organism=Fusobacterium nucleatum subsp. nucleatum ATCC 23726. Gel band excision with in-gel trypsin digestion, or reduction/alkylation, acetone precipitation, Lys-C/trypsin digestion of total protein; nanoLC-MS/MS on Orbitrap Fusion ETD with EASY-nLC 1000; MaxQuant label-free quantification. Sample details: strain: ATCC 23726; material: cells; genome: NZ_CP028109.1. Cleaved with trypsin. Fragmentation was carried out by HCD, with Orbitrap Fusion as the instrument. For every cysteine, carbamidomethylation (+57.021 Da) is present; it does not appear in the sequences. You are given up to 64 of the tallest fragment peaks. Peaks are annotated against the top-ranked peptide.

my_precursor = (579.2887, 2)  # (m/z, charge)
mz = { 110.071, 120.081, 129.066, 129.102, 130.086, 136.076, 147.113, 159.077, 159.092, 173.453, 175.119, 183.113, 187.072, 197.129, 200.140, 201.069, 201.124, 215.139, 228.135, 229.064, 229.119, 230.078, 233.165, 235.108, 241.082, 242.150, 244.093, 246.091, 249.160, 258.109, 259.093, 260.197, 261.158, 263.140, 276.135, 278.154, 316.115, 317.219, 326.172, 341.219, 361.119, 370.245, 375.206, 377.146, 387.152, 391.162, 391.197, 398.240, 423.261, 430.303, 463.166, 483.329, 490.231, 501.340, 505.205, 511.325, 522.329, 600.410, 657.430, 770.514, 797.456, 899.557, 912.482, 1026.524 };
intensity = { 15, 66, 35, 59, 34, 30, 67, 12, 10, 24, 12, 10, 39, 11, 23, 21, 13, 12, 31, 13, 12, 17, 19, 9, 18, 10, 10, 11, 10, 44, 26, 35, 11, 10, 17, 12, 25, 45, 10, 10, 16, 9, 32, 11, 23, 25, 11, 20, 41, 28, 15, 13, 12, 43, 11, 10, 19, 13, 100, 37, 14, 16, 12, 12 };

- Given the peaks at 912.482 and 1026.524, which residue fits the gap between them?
  Here the gap is 114.042, a match for asparagine (N) with its residue mass of 114.043.

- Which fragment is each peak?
  147.11: y1+; 260.20: y2+; 423.26: y3+; 522.33: y4+; 797.46: y6+; 912.48: y7+; 1026.52: y8+; 246.09: b2+; 361.12: b3+; 129.10: y1-H2O+; 130.09: y1-NH3+; 229.06: b2-NH3+; 375.21: FQV internal; 377.15: NDF internal; 391.16: DFQ internal; 391.20: QVY internal; 490.23: DFQV internal; 505.21: NDFQ internal; 120.08: imm F; 136.08: imm Y

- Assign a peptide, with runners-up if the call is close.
  #1 MNDFQVYLK [0.99]

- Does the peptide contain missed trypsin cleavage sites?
  Missed cleavages: none.

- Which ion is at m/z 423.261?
  m/z 423.261 represents y3+, namely the last 3 residues (YLK), charge 1+.

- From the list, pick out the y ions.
  y1, y2, y3, y4, y6, y7 and y8.

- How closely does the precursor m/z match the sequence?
  With a calculated m/z of 579.2866, the error comes to +3.6 ppm.